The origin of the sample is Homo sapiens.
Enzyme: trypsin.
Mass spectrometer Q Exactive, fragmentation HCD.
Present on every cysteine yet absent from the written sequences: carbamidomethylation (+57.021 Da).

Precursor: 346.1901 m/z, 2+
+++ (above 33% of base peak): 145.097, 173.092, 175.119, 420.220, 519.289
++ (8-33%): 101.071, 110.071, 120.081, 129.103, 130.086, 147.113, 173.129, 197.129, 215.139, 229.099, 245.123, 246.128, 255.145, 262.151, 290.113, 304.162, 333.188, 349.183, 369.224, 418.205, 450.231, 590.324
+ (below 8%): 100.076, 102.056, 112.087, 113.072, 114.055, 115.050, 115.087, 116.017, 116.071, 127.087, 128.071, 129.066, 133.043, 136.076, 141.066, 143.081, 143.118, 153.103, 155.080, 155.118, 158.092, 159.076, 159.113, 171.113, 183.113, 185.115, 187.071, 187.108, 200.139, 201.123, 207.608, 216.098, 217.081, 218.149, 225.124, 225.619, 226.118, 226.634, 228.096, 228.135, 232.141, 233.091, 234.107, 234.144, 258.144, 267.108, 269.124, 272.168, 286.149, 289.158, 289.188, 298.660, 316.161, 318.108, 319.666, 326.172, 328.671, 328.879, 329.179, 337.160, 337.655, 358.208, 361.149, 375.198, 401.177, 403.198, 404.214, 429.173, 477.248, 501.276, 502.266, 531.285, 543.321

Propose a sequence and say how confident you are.
#1 TAVSASR: high

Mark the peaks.
immonium R-NH3	112.087
int(SA-H2O)	141.066
int(AV-CO)	143.118
a2	145.097
b2-H2O	155.080
y1-NH3	158.092
int(SA)	159.076
int(VS-CO)	159.113
int(AV)	171.113
b2	173.092
y1	175.119
int(VS)	187.108
y2-NH3	245.123
int(AVS)	258.144
y2	262.151
y3-NH3	316.161
int(AVSA)	329.179
y3	333.188
y4-NH3	403.198
y4	420.220
y5-H2O	501.276
y5-NH3	502.266
y5	519.289
y6	590.324

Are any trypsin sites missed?
None present.

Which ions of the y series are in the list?
y1, y2, y3, y4, y5 and y6.

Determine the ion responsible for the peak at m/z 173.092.
Ion b2 is the peak at m/z 173.092: the first 2 residues (TA), charge 1+.